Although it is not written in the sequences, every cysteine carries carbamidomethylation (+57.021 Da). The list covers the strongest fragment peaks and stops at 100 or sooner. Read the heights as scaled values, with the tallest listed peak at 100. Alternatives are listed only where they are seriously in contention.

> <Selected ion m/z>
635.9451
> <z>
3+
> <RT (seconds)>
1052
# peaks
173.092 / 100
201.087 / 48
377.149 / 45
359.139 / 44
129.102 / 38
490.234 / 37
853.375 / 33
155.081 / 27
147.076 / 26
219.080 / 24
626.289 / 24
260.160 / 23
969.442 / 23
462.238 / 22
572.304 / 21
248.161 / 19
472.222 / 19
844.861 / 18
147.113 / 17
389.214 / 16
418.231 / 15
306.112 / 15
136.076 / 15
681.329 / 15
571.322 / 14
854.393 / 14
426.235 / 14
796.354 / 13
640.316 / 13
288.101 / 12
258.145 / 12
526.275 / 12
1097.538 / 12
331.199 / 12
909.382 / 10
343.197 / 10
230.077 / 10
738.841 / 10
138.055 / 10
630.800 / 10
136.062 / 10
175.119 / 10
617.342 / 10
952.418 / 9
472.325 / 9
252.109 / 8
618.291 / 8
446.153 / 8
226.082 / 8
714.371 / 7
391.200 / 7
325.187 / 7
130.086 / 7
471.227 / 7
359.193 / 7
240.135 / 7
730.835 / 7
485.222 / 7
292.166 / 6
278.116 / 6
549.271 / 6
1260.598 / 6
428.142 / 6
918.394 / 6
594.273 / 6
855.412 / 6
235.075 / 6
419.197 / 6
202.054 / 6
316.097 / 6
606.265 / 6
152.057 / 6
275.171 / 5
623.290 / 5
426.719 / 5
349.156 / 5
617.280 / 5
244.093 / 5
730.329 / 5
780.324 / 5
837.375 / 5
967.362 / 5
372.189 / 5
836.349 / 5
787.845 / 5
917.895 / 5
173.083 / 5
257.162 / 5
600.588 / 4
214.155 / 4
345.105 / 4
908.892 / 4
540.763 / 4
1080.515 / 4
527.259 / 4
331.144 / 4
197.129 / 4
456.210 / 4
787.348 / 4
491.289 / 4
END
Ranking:
1. AENDDTYKDDVNHNQK (secure, 99%)
PTMs: none | Theoretical neutral mass: 1904.8137 Da | Mass error: -0.1 ppm | Intensity explained: 43% | Backbone bonds with an ion: 13 of 15 | Protein match: Mitogen-activated protein kinase kinase kinase 1 (MAP3K1, Q13233) | Protein's organism: Homo sapiens
Fragment matches:
* 147.113 = y1
* 275.171 = y2
* 389.214 = y3
* 526.275 = y4
* 640.316 = y5
* 969.442 = y8
* 485.222 = y8^2+
* 1097.538 = y9
* 549.271 = y9^2+
* 1260.598 = y10
* 630.800 = y10^2+
* 681.329 = y11^2+
* 738.841 = y12^2+
* 796.354 = y13^2+
* 853.375 = y14^2+
* 917.895 = y15^2+
* 201.087 = b2
* 129.102 = y1-18
* 130.086 = y1-17
* 257.162 = y2-18
* 258.145 = y2-17
* 372.189 = y3-17
* 623.290 = y5-17
* 419.197 = y7-17^2+
* 952.418 = y8-17
* 1080.515 = y9-17
* 540.763 = y9-17^2+
* 730.329 = y12-17^2+
* 787.348 = y13-18^2+
* 787.845 = y13-17^2+
* 844.861 = y14-17^2+
* 908.892 = y15-18^2+
* 909.382 = y15-17^2+
* 173.092 = a2
* 345.105 = int(NDD)
* 446.153 = int(NDDT)
* 136.076 = imm Y
* 730.835 = y12-17^2+ iso1
* 918.394 = y15^2+ iso1

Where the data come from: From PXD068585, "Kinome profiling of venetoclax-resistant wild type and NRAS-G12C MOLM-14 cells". The sample was obtained from Homo sapiens. Sample details: strain: MOLM-14; material: cells; genotype: NRAS G12C; extract: multiplexed kinase inhibitor bead enrichment. The digesting enzyme was trypsin. The instrument was Q Exactive HF, and the fragmentation method was HCD.